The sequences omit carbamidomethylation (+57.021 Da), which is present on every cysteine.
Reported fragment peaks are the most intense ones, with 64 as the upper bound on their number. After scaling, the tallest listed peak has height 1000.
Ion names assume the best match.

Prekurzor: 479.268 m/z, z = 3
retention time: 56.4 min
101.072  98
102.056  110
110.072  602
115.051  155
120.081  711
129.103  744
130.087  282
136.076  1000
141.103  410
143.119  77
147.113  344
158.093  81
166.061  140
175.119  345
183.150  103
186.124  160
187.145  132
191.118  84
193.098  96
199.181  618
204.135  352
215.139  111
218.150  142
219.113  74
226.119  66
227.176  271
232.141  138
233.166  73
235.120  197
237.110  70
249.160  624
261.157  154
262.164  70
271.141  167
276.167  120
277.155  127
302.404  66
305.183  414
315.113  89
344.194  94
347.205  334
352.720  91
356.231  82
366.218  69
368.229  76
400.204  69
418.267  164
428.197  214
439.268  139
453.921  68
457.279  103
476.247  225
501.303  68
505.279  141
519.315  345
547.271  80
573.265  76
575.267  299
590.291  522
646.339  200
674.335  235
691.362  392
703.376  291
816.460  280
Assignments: y1 +R at 175.12 | y2 +T at 276.17 | y3 +A at 347.21 | y4 +E at 476.25 | y5 +N at 590.29 | y6 +L at 703.38 | y7 +L at 816.46 | b2 +LY at 277.16 | y1-NH3 at 158.09 | y5-NH3 at 573.27 | a2 at 249.16 | int TK[+114.0429]L-H2O at 439.27 | int TK[+114.0429]L at 457.28 | immonium E at 102.06 | immonium Y at 136.08
Potential peptides:
  LYTK[+114.0429]LLNEATR, 99%
Modifications: a diglycine remnant of ubiquitin on K4
Elemental formula: C63H106N18O20
Intensity explained: 31%
Observed mass: 1434.782 Da

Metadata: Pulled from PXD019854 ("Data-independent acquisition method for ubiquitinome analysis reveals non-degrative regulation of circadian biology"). Species sampled: Homo sapiens. Conditions of this sample: strain: U2OS; material: cells; treatment: MG132 (proteasome inhibitor); dose: 10 µM; time: 4 h; medium: DMEM with 10% fetal bovine serum; extract: diGly (K-ε-GG) antibody enrichment; fraction: pool P1. Cleaved with trypsin. Fragment spectra were generated by HCD and measured on Q Exactive.